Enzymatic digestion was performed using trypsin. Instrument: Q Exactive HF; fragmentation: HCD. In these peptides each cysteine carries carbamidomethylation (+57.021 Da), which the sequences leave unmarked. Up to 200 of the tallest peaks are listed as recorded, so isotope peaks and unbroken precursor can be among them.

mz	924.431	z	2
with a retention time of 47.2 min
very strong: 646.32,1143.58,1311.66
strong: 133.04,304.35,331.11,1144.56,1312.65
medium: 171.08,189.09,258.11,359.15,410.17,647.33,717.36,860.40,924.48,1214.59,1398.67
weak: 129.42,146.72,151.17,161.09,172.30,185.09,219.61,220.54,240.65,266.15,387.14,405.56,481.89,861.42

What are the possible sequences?
TSCTSPAPSVE[Methyl]APECIK (prob. 85%)

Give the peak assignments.
y5 at 646.32, y6 at 717.36, y7 at 860.40, y10 at 1143.58, y11 at 1214.59, y12 at 1311.66, y13 at 1398.67, b2 at 189.09, b2-H2O at 171.08, b3-H2O at 331.11, a2 at 161.09, internal SP at 185.09, internal PAP at 266.15, internal PEC at 387.14, immonium C(cam) at 133.04, y5 isotope at 647.33

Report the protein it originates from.
AGAP003340-PA (5667483, A7UTC3), residues 102 to 118.

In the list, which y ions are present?
y5, y6, y7, y10, y11, y12 and y13.

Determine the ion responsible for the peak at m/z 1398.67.
The ion at m/z 1398.67 is y13, corresponding to the last 13 residues (SPAPSVEAPECIK), charge 1+.

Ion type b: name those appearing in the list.
b2.